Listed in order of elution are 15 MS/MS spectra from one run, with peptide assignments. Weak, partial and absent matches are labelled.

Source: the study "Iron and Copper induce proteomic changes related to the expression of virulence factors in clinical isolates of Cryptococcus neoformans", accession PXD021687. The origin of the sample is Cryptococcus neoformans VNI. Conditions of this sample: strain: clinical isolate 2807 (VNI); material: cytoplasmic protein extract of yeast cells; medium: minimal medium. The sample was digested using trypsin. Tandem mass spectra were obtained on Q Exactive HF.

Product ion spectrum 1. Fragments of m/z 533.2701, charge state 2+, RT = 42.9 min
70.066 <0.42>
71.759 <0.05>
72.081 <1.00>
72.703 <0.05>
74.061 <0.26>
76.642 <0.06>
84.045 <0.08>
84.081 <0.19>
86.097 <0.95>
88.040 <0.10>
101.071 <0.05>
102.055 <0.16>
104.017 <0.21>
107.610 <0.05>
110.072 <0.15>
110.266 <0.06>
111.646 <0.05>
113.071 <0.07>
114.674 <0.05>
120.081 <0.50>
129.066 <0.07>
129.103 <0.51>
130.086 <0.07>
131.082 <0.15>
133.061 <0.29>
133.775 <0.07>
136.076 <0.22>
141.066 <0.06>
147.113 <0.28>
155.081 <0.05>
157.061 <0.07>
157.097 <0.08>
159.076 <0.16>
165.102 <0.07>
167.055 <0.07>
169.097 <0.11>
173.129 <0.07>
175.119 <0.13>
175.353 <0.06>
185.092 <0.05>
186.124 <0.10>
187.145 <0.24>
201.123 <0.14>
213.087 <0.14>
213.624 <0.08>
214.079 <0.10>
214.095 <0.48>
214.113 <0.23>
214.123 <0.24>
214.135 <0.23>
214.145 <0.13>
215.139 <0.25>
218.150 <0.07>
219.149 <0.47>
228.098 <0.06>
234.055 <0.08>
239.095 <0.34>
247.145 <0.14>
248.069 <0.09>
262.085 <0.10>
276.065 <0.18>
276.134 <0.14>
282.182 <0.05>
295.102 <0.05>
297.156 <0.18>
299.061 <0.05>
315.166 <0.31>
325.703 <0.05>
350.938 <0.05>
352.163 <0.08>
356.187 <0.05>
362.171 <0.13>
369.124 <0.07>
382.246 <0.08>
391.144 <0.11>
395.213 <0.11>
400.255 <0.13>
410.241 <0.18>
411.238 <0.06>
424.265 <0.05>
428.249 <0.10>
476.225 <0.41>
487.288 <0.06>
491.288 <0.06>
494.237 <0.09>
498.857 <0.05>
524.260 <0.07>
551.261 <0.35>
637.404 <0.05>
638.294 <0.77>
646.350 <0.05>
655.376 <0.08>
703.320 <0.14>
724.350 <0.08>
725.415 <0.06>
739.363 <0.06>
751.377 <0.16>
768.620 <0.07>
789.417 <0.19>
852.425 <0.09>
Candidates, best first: {"GGVTLSGSMTR": "very likely, 90%"}
Ion assignments: y1 +R 175.12, y4 +SMT 494.24, y5 +G 551.26, y5^2 276.13, y6 +S 638.29, y7 +L 751.38, y8 +T 852.43, b4 315.17, b5 +L 428.25, y4-H2O 476.23, b4-H2O 297.16, b5-H2O 410.24, a3 186.12, a5 400.26, immonium V 72.08, immonium T 74.06, immonium L/I 86.10

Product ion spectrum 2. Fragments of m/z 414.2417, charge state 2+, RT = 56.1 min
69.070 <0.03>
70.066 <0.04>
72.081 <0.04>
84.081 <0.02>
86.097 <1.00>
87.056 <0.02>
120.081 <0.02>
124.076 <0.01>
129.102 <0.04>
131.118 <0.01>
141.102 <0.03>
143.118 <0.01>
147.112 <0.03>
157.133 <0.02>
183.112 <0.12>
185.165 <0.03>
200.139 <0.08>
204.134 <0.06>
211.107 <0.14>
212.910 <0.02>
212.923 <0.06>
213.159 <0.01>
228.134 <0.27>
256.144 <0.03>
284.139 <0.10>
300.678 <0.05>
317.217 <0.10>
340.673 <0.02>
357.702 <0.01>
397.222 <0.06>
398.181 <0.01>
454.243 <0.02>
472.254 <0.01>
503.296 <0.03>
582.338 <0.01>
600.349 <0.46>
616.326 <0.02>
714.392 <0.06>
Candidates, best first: unknown

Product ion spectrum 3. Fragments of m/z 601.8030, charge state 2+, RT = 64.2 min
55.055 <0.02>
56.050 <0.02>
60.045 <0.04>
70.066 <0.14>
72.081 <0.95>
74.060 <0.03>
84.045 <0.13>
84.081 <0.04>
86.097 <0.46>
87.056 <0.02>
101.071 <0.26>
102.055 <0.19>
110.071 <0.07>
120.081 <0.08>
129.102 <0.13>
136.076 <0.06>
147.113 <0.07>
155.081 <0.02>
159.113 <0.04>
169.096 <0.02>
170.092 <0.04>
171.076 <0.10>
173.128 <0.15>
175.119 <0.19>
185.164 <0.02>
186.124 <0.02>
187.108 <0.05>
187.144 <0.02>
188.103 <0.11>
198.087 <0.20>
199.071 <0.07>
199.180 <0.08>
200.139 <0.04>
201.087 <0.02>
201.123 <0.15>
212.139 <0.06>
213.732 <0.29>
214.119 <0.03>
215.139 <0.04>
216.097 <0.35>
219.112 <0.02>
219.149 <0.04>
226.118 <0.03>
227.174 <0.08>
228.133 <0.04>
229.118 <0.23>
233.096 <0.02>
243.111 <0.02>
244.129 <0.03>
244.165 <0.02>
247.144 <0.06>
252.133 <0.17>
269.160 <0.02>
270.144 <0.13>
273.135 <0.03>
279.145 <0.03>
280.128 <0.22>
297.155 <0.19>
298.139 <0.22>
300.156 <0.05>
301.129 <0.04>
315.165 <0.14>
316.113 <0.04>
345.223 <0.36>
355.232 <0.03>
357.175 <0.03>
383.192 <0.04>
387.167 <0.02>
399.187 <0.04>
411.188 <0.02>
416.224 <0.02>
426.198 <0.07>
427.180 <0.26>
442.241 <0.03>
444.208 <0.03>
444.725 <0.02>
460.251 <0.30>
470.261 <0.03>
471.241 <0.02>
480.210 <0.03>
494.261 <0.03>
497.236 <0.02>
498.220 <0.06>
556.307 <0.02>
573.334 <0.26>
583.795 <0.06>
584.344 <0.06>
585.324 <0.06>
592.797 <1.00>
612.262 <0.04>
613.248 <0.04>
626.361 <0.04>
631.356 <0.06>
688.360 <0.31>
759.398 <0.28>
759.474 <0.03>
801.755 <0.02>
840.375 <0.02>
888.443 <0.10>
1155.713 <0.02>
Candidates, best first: no confident match

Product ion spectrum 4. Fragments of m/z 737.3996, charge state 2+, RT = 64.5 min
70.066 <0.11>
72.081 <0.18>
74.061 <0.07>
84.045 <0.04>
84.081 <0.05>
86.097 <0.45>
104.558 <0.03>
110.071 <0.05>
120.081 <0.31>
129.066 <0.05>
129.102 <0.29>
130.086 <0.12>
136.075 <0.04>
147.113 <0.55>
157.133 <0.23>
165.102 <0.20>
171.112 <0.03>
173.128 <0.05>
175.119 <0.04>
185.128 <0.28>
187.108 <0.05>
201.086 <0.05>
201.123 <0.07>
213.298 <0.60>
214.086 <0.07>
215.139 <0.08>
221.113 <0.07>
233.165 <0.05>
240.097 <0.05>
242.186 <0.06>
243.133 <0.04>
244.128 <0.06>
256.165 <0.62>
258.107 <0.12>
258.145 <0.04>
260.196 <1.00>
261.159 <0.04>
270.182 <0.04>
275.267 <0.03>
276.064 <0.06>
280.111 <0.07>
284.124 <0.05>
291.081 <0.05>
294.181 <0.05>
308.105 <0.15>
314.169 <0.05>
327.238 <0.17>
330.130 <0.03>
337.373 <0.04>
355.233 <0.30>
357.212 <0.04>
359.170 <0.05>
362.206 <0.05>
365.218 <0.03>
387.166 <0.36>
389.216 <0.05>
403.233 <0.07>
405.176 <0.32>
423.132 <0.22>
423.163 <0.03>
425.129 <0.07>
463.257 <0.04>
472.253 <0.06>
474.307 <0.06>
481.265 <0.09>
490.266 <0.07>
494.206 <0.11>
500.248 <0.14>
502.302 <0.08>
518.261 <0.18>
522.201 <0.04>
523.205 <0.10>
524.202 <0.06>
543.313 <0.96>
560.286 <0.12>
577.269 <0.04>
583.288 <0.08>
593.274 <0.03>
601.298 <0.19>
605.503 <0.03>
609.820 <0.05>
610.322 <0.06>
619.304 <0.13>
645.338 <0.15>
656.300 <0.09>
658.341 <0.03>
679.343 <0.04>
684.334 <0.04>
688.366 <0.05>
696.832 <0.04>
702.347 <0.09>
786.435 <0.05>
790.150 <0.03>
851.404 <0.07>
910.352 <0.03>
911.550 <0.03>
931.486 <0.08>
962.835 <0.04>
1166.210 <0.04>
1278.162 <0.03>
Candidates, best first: no peptide assigned

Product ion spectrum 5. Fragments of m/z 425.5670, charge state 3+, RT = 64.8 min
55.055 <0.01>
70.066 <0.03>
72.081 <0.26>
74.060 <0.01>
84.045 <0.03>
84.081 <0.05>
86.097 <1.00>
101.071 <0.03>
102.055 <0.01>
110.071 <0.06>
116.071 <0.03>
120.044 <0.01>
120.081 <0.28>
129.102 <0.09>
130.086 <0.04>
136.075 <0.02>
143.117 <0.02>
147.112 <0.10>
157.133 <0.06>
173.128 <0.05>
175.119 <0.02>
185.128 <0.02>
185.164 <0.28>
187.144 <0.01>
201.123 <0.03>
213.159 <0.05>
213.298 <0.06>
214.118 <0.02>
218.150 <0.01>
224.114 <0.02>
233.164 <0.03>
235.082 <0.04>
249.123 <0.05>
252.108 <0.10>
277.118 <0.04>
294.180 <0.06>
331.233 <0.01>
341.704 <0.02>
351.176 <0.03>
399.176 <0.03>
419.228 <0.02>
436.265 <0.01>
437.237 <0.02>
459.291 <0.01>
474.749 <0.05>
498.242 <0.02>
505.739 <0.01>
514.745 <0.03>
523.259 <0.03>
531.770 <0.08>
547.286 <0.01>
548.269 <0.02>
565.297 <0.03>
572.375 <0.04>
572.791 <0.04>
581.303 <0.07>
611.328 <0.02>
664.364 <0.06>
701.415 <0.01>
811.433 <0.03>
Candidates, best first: unidentified

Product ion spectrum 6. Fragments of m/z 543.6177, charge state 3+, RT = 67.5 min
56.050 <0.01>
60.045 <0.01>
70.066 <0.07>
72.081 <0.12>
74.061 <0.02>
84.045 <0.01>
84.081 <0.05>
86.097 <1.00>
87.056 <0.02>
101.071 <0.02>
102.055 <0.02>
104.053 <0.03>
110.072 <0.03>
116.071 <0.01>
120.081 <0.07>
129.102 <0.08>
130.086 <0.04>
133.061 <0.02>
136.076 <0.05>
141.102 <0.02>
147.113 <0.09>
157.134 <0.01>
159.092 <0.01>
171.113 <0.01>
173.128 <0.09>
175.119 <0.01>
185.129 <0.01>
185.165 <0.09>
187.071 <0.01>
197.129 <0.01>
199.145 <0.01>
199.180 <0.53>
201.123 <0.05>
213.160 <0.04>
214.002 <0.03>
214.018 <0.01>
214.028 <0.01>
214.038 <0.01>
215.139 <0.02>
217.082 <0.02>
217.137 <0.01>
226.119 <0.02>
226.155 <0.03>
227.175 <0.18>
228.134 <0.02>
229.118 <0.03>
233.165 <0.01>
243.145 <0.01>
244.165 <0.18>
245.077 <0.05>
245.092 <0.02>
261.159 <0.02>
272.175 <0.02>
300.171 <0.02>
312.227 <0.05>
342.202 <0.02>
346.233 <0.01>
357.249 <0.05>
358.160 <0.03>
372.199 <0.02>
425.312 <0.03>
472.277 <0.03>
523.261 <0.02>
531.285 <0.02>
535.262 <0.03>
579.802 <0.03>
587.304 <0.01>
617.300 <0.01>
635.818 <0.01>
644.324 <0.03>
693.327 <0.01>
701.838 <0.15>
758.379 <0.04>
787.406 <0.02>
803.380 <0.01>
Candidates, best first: unidentified

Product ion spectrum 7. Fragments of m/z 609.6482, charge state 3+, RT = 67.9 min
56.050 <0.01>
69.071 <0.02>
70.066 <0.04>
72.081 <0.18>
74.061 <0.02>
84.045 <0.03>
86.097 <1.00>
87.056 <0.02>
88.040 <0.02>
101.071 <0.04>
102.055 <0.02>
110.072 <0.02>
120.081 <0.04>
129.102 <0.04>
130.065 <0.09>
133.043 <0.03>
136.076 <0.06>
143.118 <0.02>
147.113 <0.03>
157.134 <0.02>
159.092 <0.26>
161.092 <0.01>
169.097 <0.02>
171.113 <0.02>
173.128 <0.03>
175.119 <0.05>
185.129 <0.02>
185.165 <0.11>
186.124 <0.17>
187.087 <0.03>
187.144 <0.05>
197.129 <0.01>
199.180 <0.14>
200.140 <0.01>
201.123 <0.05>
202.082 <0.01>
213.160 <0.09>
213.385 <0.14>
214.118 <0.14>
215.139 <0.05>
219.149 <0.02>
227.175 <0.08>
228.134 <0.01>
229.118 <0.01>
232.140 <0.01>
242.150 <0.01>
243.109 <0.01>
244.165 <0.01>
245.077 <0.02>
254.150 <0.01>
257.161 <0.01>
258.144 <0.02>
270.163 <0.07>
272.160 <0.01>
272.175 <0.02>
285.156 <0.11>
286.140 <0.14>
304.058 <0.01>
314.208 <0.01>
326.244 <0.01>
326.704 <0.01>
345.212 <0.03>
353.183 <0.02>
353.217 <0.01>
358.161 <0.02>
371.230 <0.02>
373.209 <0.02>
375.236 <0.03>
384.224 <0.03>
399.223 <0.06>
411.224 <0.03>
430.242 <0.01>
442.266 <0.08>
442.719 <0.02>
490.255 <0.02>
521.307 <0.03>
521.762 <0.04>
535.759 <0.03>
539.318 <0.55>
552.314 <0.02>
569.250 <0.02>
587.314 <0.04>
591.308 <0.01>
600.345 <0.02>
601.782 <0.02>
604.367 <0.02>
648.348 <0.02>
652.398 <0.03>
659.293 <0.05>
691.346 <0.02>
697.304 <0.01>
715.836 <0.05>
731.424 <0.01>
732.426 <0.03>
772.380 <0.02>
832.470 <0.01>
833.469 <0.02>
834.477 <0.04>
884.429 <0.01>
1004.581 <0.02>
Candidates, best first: unknown

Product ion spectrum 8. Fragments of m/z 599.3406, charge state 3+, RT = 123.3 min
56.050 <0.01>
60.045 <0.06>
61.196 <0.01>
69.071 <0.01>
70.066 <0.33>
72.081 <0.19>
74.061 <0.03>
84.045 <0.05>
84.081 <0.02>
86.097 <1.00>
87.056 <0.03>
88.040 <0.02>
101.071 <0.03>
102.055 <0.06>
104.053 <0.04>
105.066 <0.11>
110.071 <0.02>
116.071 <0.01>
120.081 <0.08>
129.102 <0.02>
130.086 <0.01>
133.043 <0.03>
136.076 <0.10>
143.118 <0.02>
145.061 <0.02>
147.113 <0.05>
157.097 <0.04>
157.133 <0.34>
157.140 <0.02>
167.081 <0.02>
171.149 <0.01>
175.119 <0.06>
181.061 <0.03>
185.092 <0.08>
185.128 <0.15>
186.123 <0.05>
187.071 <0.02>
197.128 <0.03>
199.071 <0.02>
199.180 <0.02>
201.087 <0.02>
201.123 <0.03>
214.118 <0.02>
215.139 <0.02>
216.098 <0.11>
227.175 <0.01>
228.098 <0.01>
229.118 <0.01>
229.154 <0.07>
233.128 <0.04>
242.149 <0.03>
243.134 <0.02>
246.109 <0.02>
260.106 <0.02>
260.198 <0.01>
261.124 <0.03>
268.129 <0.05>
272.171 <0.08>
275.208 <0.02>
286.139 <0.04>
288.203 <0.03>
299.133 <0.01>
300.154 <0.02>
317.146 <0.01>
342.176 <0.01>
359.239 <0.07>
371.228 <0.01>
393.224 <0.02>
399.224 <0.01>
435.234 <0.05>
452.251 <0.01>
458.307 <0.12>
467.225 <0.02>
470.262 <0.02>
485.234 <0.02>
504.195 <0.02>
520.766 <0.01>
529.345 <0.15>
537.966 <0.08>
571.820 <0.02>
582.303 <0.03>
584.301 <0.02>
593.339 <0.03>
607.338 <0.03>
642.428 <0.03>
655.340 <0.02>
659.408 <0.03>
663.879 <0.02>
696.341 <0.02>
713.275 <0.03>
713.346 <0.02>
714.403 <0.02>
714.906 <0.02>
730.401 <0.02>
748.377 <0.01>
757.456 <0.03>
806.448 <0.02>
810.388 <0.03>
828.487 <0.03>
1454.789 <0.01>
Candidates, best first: no peptide assigned
Part of the spectrum fits: SGETESTYIADLAVALR/3 at m/z 599.31, with b2 145.06, y1 175.12, y2 288.20, y3 359.24, y4 458.31, b5 504.20, y5 529.35, y6 642.43, y7 757.46

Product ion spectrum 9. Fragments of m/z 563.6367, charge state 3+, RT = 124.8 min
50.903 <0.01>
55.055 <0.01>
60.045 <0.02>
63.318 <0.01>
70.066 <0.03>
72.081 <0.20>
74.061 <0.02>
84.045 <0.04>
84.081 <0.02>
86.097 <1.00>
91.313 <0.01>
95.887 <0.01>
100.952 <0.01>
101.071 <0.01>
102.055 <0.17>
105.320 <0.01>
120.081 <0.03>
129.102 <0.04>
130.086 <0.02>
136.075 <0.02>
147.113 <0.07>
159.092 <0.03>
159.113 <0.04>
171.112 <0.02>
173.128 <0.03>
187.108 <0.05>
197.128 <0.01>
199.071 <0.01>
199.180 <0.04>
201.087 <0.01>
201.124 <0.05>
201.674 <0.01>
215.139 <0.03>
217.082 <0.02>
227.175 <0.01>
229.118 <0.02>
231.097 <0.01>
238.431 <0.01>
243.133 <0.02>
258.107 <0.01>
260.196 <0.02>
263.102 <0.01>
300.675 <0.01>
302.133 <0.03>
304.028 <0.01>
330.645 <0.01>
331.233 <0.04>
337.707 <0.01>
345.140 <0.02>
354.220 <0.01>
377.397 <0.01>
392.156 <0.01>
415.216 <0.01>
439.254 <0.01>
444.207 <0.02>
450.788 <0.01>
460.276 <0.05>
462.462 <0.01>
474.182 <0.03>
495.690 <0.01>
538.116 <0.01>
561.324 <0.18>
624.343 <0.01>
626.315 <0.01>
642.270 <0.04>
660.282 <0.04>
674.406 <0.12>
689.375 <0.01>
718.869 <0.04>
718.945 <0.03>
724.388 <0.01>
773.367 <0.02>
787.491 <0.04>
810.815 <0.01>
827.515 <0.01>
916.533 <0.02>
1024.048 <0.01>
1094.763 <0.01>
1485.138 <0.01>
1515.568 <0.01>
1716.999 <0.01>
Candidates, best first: unknown

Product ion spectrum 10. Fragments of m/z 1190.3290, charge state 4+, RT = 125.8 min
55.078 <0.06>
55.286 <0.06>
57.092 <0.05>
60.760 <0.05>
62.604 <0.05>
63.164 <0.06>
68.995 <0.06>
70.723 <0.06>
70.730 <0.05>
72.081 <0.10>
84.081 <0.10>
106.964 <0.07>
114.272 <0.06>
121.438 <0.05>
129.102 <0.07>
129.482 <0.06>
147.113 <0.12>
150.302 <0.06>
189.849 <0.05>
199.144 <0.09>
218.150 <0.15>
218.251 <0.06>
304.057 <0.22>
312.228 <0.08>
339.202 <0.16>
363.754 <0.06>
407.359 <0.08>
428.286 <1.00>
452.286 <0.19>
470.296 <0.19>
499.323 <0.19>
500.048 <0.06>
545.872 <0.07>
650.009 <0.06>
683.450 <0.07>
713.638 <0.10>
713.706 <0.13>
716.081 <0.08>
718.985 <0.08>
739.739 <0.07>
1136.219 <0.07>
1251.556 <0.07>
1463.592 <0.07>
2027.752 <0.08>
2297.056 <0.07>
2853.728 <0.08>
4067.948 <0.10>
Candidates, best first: no confident match

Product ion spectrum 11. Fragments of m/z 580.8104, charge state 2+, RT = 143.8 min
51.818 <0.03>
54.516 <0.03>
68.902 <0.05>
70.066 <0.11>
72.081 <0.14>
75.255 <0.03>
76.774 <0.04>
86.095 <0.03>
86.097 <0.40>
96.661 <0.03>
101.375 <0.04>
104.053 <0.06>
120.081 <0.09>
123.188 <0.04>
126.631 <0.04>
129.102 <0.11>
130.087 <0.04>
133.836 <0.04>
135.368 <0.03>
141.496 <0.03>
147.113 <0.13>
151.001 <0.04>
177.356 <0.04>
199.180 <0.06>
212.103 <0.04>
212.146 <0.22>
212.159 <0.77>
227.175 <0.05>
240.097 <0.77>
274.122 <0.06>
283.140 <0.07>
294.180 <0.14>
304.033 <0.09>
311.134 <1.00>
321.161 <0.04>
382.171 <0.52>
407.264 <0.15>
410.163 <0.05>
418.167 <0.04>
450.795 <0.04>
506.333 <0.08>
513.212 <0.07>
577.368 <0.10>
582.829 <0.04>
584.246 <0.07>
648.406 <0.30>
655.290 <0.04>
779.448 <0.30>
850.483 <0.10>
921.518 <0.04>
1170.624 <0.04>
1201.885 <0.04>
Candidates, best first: no peptide assigned

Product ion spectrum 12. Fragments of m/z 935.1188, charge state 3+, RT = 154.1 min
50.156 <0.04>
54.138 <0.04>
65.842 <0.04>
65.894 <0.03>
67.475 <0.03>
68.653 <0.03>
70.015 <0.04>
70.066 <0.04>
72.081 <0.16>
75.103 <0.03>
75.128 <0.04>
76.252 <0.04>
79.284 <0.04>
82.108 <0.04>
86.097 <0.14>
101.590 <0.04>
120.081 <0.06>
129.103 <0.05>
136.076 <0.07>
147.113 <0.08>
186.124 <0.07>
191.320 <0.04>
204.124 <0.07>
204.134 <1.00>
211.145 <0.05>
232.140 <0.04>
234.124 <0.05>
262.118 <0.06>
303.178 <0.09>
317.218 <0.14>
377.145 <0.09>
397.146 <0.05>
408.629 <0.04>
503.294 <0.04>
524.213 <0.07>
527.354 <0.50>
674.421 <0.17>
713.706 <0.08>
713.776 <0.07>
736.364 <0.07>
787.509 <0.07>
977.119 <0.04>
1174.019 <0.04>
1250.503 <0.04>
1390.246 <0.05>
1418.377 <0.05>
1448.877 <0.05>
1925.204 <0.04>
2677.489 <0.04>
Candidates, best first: {"IGEGC[+57.0215]VVEEC[+57.0215]M[+15.9949]IGEGVVIGHGC[+57.0215]KIGK": "long shot, 35%", "NGHSPSEAFNETVEEATQSLFPLIGK via the M+1 peak": "long shot, 20%"}
Another sequence also explains some of the peaks.
Ion assignments (top candidate): y1 +K 147.11, y2 +G 204.13, y3 +I 317.22, y5^2 +C[+57.0215]K 303.18, y1-H2O 129.10, y2-H2O 186.12, immonium V 72.08, immonium L/I 86.10

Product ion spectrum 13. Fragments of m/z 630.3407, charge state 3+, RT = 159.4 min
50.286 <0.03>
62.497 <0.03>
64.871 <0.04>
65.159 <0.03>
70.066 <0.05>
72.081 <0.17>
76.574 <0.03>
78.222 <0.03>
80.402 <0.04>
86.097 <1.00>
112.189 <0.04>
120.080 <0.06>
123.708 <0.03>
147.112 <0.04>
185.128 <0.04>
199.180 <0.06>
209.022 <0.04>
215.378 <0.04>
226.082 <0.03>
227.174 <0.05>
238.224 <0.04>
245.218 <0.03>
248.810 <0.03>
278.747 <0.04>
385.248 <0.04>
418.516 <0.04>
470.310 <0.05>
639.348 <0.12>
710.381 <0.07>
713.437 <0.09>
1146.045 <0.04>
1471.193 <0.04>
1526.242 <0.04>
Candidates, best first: unassigned

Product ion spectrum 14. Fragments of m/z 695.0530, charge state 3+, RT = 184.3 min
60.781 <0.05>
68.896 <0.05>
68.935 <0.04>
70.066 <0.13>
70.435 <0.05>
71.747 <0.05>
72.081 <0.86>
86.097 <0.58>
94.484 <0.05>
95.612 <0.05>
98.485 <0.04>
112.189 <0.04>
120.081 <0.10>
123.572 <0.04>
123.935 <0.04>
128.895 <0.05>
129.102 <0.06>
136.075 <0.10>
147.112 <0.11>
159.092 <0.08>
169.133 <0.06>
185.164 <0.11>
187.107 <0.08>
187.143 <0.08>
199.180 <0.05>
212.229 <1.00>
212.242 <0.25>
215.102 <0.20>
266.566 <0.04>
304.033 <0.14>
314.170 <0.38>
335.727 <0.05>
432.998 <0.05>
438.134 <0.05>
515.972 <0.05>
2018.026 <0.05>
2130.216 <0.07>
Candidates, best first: {"VDVISALGGVEGILEHSLFK": "toss-up, 55%"}
Ion assignments: y1 +K 147.11, b2 +VD 215.10, b3 +V 314.17, y1-H2O 129.10, a2 187.11, immonium V 72.08, immonium L/I 86.10, immonium F 120.08

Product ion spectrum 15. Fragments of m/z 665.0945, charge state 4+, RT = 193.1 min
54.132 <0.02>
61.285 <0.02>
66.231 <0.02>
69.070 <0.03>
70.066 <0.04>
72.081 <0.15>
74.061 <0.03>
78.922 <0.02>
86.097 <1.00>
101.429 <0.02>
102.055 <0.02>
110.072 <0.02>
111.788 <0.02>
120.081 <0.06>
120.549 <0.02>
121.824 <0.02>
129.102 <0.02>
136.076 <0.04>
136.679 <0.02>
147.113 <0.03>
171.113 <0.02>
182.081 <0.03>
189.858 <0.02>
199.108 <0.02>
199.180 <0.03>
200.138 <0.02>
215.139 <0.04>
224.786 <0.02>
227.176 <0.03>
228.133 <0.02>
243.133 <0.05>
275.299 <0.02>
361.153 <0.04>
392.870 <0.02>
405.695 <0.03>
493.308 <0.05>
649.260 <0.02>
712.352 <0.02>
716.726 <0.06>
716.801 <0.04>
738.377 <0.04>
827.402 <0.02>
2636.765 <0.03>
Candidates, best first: no confident match